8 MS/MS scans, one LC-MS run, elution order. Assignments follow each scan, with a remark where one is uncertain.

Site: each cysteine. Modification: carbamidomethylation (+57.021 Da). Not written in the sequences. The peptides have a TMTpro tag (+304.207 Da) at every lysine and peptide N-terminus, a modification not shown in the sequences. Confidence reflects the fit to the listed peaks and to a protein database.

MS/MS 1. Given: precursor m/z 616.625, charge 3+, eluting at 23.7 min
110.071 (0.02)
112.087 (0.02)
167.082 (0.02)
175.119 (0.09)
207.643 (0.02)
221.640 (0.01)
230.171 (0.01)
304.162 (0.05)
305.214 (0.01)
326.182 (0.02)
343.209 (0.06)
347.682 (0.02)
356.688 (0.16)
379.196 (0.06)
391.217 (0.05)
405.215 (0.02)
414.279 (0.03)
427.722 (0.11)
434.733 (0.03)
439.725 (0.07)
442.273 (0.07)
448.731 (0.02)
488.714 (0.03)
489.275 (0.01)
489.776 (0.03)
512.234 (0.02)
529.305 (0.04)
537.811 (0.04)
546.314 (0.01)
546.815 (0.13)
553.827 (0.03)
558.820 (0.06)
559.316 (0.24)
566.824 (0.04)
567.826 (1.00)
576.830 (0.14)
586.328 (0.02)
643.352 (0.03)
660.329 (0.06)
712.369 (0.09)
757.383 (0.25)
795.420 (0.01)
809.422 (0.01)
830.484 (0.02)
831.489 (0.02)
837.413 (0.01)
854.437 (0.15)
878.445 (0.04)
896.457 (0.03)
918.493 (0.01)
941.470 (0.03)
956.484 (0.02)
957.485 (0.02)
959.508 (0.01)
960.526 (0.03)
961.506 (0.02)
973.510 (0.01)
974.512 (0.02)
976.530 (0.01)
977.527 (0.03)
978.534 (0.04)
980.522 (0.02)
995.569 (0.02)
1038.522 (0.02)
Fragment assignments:
- 110.071: H immonium
- 112.087: R-NH3 immonium
- 175.119: y1
- 221.640: b1 2+
- 305.214: intact tag
- 326.182: y3-NH3
- 343.209: y3
- 356.688: b5-H3PO4 2+
- 379.196: y7 2+
- 405.215: b6-H3PO4 2+
- 414.279: a1
- 427.722: y8 2+
- 442.273: b1
- 448.731: b7-H3PO4 2+
- 488.714: b7-H2O 2+
- 512.234: int PPTSE
- 529.305: b2
- 586.328: b3
- 643.352: b4
- 660.329: y6
- 712.369: b5-H3PO4
- 757.383: y7
- 809.422: b6-H3PO4
- 837.413: y8-NH3
- 854.437: y8
- 896.457: b7-H3PO4
- 941.470: y9
- 1038.522: y10
ID: HSGGS[Phospho]PSPPTSEPAR (prob. 99%)
Elemental formula: C68[13C]7H120N21[15N]2O29P; Monoisotopic mass: 1846.8535 Da; Backbone bonds with an ion: 11 of 14; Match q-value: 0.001

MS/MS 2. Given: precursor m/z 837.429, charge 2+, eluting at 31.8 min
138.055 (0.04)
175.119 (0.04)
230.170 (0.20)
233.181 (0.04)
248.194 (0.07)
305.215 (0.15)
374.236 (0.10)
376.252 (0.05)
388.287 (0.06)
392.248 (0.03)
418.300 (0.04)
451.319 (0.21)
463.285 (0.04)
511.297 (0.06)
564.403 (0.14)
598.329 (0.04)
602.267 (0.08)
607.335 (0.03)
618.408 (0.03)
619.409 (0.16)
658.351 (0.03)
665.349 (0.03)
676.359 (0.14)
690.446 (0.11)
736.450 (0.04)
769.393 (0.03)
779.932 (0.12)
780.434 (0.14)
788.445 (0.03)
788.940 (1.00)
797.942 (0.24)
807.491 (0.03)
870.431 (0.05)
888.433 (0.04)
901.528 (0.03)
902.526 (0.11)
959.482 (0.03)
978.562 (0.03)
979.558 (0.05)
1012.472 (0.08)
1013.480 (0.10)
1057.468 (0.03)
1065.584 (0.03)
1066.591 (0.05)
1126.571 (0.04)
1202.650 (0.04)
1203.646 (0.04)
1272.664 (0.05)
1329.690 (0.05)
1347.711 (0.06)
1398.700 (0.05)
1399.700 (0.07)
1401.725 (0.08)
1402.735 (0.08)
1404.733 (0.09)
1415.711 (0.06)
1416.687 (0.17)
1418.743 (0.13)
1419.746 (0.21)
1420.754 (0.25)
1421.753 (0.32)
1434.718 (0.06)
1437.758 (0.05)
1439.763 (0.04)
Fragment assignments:
- 305.215: intact tag
- 451.319: y1
- 511.297: b2-H3PO4
- 564.403: y2
- 598.329: b3-H3PO4
- 736.450: y4
- 769.393: b5-H3PO4
- 788.445: parent-H3PO4 2+
- 807.491: y5
- 978.562: y7
- 1012.472: b8-H3PO4
- 1065.584: y8
- 1202.650: y9
- 1203.646: y9 isotope
ID: S[Phospho]HSGNAGDLK (prob. 85%)
Elemental formula: C55[13C]14H115N16[15N]4O25P; Monoisotopic mass: 1672.8431 Da; Backbone bonds with an ion: 7 of 9; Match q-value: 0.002

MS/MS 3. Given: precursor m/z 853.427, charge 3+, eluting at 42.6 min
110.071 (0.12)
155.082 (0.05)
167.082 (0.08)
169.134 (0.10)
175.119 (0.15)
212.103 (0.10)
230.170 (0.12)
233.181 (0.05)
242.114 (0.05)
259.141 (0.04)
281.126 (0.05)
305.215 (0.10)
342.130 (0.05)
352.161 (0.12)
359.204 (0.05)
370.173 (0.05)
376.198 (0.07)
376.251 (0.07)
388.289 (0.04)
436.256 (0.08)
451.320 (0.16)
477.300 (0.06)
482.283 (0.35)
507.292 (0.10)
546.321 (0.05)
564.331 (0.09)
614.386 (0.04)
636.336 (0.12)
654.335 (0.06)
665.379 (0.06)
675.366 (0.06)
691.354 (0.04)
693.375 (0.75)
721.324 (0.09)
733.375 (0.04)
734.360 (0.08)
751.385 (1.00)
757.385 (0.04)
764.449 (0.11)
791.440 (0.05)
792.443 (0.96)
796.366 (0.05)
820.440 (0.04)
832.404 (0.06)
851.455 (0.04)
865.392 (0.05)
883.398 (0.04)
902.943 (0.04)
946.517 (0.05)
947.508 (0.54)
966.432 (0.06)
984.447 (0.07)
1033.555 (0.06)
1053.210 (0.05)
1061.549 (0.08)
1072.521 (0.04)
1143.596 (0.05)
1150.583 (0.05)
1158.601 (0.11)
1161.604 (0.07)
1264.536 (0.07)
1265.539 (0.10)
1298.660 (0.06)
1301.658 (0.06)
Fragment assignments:
- 110.071: H immonium
- 155.082: int PG
- 175.119: y1
- 212.103: int PN
- 242.114: int PGS
- 305.215: intact tag
- 370.173: int PGSQ
- 376.198: y7 2+
- 376.251: b1
- 477.300: b2
- 482.283: y4
- 546.321: b3-H2O
- 564.331: b3
- 654.335: y6
- 665.379: a4
- 675.366: b4-H2O
- 693.375: b4
- 733.375: y7-H2O
- 734.360: y7-NH3
- 751.385: y7
- 757.385: y15-H3PO4 2+
- 764.449: a5
- 792.443: b5
- 883.398: y17 2+
- 946.517: b7
- 947.508: y9
- 1033.555: b8
- 1061.549: y10
- 1143.596: b9-H2O
- 1158.601: y11
- 1161.604: b9
- 1298.660: y13-H3PO4
- 1301.658: b11-H3PO4
ID: ATSEVPGSQAS[Phospho]PNPVPGDGLHR as its M+1 isotope (prob. 90%)
Elemental formula: C99[13C]7H171N30[15N]2O39P; Monoisotopic mass: 2556.2294 Da; Backbone bonds with an ion: 15 of 21; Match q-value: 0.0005

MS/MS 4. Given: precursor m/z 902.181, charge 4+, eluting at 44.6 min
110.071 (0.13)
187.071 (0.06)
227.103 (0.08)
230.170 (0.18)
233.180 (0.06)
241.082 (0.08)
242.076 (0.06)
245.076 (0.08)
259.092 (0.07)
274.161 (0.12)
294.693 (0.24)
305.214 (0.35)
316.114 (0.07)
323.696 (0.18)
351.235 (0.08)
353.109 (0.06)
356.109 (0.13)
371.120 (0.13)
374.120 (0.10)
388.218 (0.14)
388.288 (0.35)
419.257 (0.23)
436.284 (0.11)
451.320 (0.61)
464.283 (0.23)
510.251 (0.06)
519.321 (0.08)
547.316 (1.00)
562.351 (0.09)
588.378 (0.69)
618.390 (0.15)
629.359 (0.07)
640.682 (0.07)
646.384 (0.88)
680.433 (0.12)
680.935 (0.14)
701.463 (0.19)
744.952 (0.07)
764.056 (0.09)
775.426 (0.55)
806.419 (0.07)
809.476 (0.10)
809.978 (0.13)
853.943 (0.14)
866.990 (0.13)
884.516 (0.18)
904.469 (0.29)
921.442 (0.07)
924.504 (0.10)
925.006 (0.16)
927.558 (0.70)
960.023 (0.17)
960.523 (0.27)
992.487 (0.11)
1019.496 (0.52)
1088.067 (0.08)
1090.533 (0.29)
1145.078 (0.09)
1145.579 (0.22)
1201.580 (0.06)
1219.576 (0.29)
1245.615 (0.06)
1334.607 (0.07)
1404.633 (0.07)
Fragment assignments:
- 110.071: H immonium
- 187.071: int DA
- 227.103: int PE
- 241.082: int EE-H2O
- 245.076: int ED
- 259.092: int EE
- 294.693: y2 2+
- 305.214: intact tag
- 316.114: int EDA
- 351.235: y3 2+
- 356.109: int EED-H2O
- 374.120: int EED
- 419.257: b1
- 451.320: y1
- 464.283: y5 2+
- 519.321: a2
- 547.316: b2
- 562.351: int EK
- 588.378: y2
- 618.390: a3
- 629.359: b3-NH3
- 646.384: b3
- 680.433: y6 2+
- 680.935: y6 2+ isotope
- 701.463: y3
- 744.952: y7 2+
- 775.426: b4
- 806.419: int DEEK
- 809.476: y8 2+
- 809.978: y8 2+ isotope
- 866.990: y9 2+
- 904.469: b5
- 924.504: y10 2+
- 925.006: y10 2+ isotope
- 927.558: y5
- 960.023: y11 2+
- 960.523: y11 2+ isotope
- 1019.496: b6
- 1090.533: b7
- 1145.078: y15-H3PO4 2+
- 1145.579: y15-H3PO4 2+ isotope
- 1219.576: b8
- 1334.607: b9
ID: NQVEEDAEDS[Phospho]GEADDEEKPEIHK (prob. 99%)
Elemental formula: C129[13C]21H237N32[15N]6O61P; Monoisotopic mass: 3604.6876 Da; Backbone bonds with an ion: 19 of 22; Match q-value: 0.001

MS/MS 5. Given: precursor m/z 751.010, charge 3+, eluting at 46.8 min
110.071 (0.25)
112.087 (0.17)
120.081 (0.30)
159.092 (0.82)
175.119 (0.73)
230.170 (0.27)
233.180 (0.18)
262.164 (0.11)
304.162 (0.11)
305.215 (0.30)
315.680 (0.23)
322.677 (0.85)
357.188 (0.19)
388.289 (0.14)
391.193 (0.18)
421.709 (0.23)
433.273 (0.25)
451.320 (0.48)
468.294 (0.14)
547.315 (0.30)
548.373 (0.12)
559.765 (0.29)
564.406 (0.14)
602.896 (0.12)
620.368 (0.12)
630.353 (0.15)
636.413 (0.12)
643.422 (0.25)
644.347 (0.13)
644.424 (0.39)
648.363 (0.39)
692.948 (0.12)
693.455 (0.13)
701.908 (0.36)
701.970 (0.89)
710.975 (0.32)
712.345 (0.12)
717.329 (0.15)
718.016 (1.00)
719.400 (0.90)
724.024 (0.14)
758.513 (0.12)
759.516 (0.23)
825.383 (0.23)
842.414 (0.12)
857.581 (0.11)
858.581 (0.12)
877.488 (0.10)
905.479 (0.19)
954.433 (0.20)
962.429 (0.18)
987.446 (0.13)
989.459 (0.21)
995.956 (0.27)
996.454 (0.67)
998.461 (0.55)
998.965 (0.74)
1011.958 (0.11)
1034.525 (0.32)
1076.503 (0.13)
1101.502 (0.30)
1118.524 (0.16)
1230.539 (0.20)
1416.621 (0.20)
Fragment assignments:
- 112.087: R-NH3 immonium
- 120.081: F immonium
- 159.092: W immonium
- 175.119: y1
- 304.162: y2
- 305.215: intact tag
- 322.677: y5 2+
- 357.188: y6-H3PO4 2+
- 391.193: y3
- 421.709: y7-H3PO4 2+
- 433.273: b1
- 547.315: b2
- 559.765: y9-H3PO4 2+
- 620.368: a3
- 630.353: b3-H2O
- 644.347: y5
- 648.363: b3
- 717.329: y11-H3PO4 2+
- 718.016: parent-H3PO4 3+
- 719.400: b4
- 842.414: y7-H3PO4
- 877.488: a5
- 905.479: b5
- 989.459: b14-H3PO4 2+
- 1034.525: b6
- 1118.524: y9-H3PO4
ID: QNTAWEFEES[Phospho]PRSER as its M+1 isotope (prob. 99%)
Elemental formula: C87[13C]7H142N25[15N]2O35P; Monoisotopic mass: 2249.0075 Da; Backbone bonds with an ion: 10 of 14; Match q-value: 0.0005

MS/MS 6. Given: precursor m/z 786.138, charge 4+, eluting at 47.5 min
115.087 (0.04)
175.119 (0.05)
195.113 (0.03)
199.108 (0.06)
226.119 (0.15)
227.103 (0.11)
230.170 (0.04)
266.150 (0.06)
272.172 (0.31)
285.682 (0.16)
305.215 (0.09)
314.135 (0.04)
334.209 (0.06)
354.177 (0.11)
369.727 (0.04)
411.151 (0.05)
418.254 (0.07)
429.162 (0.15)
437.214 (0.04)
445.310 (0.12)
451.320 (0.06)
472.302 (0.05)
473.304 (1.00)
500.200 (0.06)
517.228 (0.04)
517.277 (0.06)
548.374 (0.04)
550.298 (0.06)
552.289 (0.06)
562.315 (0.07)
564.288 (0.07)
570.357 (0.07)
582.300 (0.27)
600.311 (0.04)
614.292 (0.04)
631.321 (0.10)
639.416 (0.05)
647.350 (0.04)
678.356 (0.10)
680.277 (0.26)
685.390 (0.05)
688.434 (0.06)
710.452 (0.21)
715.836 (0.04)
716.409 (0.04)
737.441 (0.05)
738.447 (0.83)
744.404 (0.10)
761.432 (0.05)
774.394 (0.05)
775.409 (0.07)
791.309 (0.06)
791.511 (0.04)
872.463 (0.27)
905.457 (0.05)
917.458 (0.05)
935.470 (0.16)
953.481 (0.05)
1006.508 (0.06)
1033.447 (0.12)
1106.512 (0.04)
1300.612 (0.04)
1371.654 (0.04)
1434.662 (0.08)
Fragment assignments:
- 175.119: y1
- 195.113: int PP
- 199.108: int PE-CO
- 226.119: int PQ
- 227.103: int PE
- 266.150: int APP
- 272.172: y2
- 305.215: intact tag
- 314.135: int PES
- 354.177: int PQQ
- 429.162: int PESD
- 437.214: int PPQN
- 445.310: a2
- 473.304: b2
- 500.200: int PESDA
- 517.228: y9 2+
- 517.277: int PPPPQ
- 550.298: int PPQNL
- 570.357: b3
- 582.300: y6-H3PO4
- 631.321: int PPPPQN
- 647.350: int PPPQNL
- 678.356: int PPQNLQ
- 680.277: y6
- 710.452: a5
- 738.447: b5
- 791.309: y7-NH3
- 935.470: y9-H3PO4
- 1006.508: y10-H3PO4
- 1033.447: y9
- 1434.662: y14-H3PO4
ID: PAPPAPPPPQNLQPESDAPQQPGSS[Phospho]PR (prob. 75%) / PAPPAPPPPQNLQPESDAPQQPGS[Phospho]SPR (prob. 15%)
The site of the modification is ambiguous.

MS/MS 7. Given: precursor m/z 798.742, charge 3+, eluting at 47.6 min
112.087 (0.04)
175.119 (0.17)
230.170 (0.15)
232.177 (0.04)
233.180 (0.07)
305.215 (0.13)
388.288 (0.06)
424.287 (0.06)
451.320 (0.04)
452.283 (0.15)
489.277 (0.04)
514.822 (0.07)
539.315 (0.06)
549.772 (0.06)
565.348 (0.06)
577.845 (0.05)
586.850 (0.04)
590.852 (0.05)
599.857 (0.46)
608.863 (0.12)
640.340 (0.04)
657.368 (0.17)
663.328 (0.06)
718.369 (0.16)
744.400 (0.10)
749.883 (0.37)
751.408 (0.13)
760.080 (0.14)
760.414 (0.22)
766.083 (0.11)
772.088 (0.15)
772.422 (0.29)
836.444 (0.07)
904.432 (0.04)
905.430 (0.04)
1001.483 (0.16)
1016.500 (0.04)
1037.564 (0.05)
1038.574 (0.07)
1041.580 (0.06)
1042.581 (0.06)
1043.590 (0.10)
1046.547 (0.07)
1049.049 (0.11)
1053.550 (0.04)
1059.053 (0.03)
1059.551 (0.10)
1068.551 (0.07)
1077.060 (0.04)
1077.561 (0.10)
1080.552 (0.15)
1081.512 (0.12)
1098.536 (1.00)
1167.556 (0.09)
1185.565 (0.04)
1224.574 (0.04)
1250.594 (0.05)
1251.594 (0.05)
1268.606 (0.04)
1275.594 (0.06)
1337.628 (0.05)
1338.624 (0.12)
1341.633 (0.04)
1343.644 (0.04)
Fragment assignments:
- 112.087: R-NH3 immonium
- 175.119: y1
- 305.215: intact tag
- 424.287: a1
- 452.283: b1
- 489.277: y4
- 514.822: b4 2+
- 539.315: b2
- 549.772: y10 2+
- 565.348: b5 2+
- 599.857: b6-H3PO4 2+
- 640.340: y6-NH3
- 657.368: y6
- 744.400: y7
- 766.083: parent-H3PO4 3+
- 904.432: y8
- 905.430: y8 isotope
- 1001.483: y9
- 1081.512: y10-NH3
- 1098.536: y10
- 1167.556: y11-H3PO4
- 1268.606: y12-H3PO4
ID: FSGKTS[Phospho]PPCSPANLSR (prob. 95%)
Elemental formula: C88[13C]14H167N24[15N]4O33PS; Monoisotopic mass: 2393.2060 Da; Backbone bonds with an ion: 11 of 15

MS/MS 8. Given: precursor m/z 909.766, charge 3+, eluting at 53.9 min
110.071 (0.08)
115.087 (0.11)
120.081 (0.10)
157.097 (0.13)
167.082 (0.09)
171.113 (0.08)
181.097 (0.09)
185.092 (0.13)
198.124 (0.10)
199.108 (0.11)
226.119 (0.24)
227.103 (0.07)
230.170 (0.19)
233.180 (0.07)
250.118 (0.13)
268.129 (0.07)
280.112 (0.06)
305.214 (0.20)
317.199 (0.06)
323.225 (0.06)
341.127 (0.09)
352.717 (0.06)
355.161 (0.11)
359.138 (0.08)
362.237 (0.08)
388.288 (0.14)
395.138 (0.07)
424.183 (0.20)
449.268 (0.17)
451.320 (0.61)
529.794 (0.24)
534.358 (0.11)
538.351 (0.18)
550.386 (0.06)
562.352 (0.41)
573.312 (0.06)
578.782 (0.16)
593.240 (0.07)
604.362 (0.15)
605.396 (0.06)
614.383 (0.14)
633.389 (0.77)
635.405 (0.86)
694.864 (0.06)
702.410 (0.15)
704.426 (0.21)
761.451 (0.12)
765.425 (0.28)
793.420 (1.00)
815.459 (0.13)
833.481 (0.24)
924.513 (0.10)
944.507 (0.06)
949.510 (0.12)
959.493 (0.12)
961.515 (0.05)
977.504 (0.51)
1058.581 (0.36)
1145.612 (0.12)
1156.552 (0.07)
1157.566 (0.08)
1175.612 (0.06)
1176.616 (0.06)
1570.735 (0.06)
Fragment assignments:
- 120.081: F immonium
- 157.097: int PS-CO
- 167.082: int PS-H2O
- 171.113: int PT-CO
- 181.097: int PT-H2O
- 185.092: int PS
- 198.124: int PQ-CO
- 199.108: int PT
- 226.119: int PQ
- 305.214: intact tag
- 341.127: int PTC-H2O
- 352.717: y4-H3PO4 2+
- 355.161: int PQE
- 359.138: int PTC
- 362.237: b1
- 395.138: int CFS
- 449.268: b2
- 451.320: y1
- 529.794: y7-H3PO4 2+
- 534.358: a3
- 538.351: y2
- 562.352: b3
- 573.312: y8-H3PO4 2+
- 578.782: y7 2+
- 593.240: int PTCFS
- 605.396: a4
- 633.389: b4
- 635.405: y3
- 704.426: y4-H3PO4
- 765.425: a5
- 793.420: b5
- 949.510: a7
- 959.493: b7-H2O
- 977.504: b7
- 1058.581: y7-H3PO4
- 1145.612: y8-H3PO4
- 1156.552: y7
- 1175.612: b9
- 1176.616: b9 isotope
ID: GSLACPSPTCFSPQES[Phospho]PSK as its M+2 isotope (prob. 99%)
Elemental formula: C101[13C]14H184N25[15N]4O40PS2; Monoisotopic mass: 2724.2786 Da; Backbone bonds with an ion: 11 of 18; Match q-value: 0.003

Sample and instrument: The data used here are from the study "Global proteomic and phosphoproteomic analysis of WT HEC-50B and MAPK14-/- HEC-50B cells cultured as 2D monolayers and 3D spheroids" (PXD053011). The sample under study is from Homo sapiens. The proteins underwent trypsin digestion. For these measurements the instrument was Orbitrap Exploris 480 and fragmentation was done by HCD.